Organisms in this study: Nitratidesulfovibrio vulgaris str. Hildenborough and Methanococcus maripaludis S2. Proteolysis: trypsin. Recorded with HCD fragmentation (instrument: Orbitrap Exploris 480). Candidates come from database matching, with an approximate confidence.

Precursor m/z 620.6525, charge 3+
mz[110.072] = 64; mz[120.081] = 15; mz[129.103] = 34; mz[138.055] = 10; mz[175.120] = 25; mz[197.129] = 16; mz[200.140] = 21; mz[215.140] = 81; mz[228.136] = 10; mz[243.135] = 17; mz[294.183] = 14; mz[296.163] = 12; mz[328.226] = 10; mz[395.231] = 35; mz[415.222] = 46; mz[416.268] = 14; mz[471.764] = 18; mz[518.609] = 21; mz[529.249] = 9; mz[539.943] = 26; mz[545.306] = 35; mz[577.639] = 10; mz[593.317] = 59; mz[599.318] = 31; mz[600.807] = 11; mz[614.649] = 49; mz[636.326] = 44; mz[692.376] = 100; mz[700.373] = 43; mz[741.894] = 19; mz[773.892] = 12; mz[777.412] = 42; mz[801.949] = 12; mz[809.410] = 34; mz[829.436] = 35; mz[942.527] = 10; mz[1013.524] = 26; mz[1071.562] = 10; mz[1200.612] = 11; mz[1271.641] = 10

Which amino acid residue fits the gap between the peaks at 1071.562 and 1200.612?
Gap 129.050: glutamate (E), residue mass 129.043.

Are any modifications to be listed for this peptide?
Reportable modification: yes; oxidation on M4.

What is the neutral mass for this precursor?
The m/z less the proton mass (1.00728), all multiplied by 3, is 1858.936 Da.

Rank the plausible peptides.
EIAM[Oxidation]KAEELHFELQR (99%)

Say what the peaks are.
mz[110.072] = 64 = H immonium; mz[120.081] = 15 = F immonium; mz[129.103] = 34 = ?; mz[138.055] = 10 = ?; mz[175.120] = 25 = y1; mz[197.129] = 16 = ?; mz[200.140] = 21 = int(KA); mz[215.140] = 81 = a2; mz[228.136] = 10 = ?; mz[243.135] = 17 = b2; mz[294.183] = 14 = ?; mz[296.163] = 12 = b3-H2O; mz[328.226] = 10 = ?; mz[395.231] = 35 = ?; mz[415.222] = 46 = y6^2; mz[416.268] = 14 = y3; mz[471.764] = 18 = y7^2; mz[518.609] = 21 = ?; mz[529.249] = 9 = ?; mz[539.943] = 26 = y13^3; mz[545.306] = 35 = y4; mz[577.639] = 10 = y14^3; mz[593.317] = 59 = ?; mz[599.318] = 31 = p-CH4SO^3; mz[600.807] = 11 = y9^2; mz[614.649] = 49 = p-H2O^3; mz[636.326] = 44 = y10^2; mz[692.376] = 100 = y5; mz[700.373] = 43 = y11^2; mz[741.894] = 19 = y12-CH4SO^2; mz[773.892] = 12 = y12^2; mz[777.412] = 42 = y13-CH4SO^2; mz[801.949] = 12 = ?; mz[809.410] = 34 = y13^2; mz[829.436] = 35 = y6; mz[942.527] = 10 = y7; mz[1013.524] = 26 = ?; mz[1071.562] = 10 = y8; mz[1200.612] = 11 = y9; mz[1271.641] = 10 = y10